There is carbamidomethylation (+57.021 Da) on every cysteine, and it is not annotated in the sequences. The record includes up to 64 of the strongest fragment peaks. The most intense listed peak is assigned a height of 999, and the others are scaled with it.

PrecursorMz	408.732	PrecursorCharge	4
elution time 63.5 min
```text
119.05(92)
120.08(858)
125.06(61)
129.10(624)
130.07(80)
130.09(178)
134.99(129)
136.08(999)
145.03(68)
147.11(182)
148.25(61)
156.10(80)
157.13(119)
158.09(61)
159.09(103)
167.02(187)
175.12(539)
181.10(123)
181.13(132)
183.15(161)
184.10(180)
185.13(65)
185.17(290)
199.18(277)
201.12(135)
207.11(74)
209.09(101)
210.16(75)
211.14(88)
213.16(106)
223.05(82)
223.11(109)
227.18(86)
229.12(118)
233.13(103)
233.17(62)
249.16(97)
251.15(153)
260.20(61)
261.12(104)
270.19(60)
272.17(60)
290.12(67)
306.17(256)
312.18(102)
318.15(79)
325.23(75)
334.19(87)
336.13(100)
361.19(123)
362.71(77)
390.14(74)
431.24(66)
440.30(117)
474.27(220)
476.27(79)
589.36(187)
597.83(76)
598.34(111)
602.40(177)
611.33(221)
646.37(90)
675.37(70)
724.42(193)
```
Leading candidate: KVPYGSYILHIADR - almost certain, 99%
Mods: none | Formula: C76H118N20O20 | Calculated mass: 1630.8831 Da | Bond coverage: 7 of 13 | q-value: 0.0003 | Protein: HD-GYP domain-containing protein (KsCSTR_41550, Q1PXM8) | Protein's organism: Kuenenia stuttgartiensis | Measured neutral mass: 1630.899 Da | Residues whose order the peaks leave open: K1-P3, Y4-S6, Y7-I8, A12-D13
Identified fragments:
y(1) 175.12
y(3) 361.19
y(3)^2 181.10
y(4) 474.27
y(5) 611.33
y(5)^2 306.17
y(6) 724.42
y(6)^2 362.71
y(8)^3 334.19
b(3) 325.23
y(1)-NH3 158.09
y(4)-NH3^2 229.12
b(2)-H2O 210.16
b(2)-NH3 211.14
internal PYG 318.15
imm(Y) 136.08

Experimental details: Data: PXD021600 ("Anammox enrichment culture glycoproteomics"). The study's record names Candidatus Kuenenia stuttgartensis and Candidatus Brocadia sapporoensis. Digestion protease: trypsin. Instrument: Q Exactive, HCD.